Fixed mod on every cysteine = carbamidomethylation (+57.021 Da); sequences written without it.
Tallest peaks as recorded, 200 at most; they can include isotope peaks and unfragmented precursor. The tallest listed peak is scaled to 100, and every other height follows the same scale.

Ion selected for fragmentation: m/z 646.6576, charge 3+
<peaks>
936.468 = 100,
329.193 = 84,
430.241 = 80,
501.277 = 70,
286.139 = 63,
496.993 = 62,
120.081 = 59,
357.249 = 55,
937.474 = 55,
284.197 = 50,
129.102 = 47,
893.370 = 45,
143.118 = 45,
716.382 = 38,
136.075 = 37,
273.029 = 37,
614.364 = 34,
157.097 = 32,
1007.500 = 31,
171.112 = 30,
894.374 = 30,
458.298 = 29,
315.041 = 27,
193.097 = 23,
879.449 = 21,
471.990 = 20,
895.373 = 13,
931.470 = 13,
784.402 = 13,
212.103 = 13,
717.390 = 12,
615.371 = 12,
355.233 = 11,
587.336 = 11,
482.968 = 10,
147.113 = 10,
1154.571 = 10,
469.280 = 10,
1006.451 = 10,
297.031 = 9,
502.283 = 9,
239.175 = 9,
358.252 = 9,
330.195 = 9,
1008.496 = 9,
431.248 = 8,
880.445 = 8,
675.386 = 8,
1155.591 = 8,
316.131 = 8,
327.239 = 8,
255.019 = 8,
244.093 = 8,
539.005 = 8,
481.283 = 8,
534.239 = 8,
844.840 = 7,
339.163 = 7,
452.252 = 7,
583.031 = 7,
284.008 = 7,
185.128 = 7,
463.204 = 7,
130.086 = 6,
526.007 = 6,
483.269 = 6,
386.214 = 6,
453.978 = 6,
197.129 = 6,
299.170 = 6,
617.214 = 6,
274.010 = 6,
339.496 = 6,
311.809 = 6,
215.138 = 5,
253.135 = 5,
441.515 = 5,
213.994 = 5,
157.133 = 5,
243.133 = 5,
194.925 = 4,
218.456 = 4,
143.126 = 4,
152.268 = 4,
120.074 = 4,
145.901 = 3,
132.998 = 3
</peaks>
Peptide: GLLANPAM[Oxidation]FAGYEETPLK
Confidence: very high
Alternative assignments: -
Modifications: oxidation on M8
Monoisotopic mass: 1936.9605 Da
Bonds covered: 13 of 17
Protein's organism: Homo sapiens
Neutral mass: 1936.951 Da
Order taken from the database: G1-L2, P6-M8, P16-L17
Peak labels:
mz,ion
120.081,imm(F)
129.102,y1-H2O
130.086,y1-NH3
136.075,imm(Y)
143.118,a2
147.113,y1
171.112,b2
284.197,b3
299.170,LAN internal
316.131,PAM[Oxidation] internal
327.239,a4
355.233,b4
357.249,y3
358.252,y3 iso1
452.252,b5-NH3
458.298,y4
463.204,PAM[Oxidation]F internal
469.280,b5
534.239,PAM[Oxidation]FA internal
587.336,y5
716.382,y6
717.390,y6 iso1
784.402,b8
879.449,y7
880.445,y7 iso1
931.470,b9
936.468,y8
937.474,y8 iso1
1007.500,y9
1008.496,y9 iso1
1154.571,y10

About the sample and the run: The specimen is from Homo sapiens. Enzymatic digestion was performed using trypsin. Method used for fragmentation: HCD.